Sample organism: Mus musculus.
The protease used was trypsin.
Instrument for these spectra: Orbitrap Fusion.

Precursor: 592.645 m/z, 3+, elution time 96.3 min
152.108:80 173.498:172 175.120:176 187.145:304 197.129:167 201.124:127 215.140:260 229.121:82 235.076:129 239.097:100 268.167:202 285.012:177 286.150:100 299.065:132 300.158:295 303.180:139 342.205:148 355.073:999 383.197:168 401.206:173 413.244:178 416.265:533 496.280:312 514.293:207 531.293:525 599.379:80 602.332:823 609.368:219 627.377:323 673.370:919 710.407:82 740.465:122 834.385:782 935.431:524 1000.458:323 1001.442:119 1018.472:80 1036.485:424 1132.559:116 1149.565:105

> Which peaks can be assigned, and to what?
175.120	y1
187.145	a2
197.129	b2-H2O
201.124	int(ID-CO)
215.140	b2
229.121	int(ID)
268.167	b3-H2O
286.150	y2-NH3
300.158	int(AID)
303.180	y2
342.205	int(IDI)
401.206	int(TAID)
413.244	int(AIDI)
416.265	y3
496.280	b5-H2O
514.293	b5
531.293	y4
599.379	a6
602.332	y5
609.368	b6-H2O
627.377	b6
673.370	y6
740.465	b7
834.385	y7
935.431	y8
1018.472	y9-H2O
1036.485	y9
1149.565	y10

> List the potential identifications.
LTAIDILTTC[Carboxymethyl]AADIQR - 98%

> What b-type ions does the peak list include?
b2, b5, b6 and b7.

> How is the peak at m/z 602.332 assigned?
The peak at m/z 602.332 is the ion y5, which here means the last 5 residues (ADIQR), charge 1+.

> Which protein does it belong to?
U5 small nuclear ribonucleoprotein 200 kDa helicase (Snrnp200, Q6P4T2), residues 1571 to 1586.

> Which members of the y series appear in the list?
y1, y2, y3, y4, y5, y6, y7, y8, y9 and y10.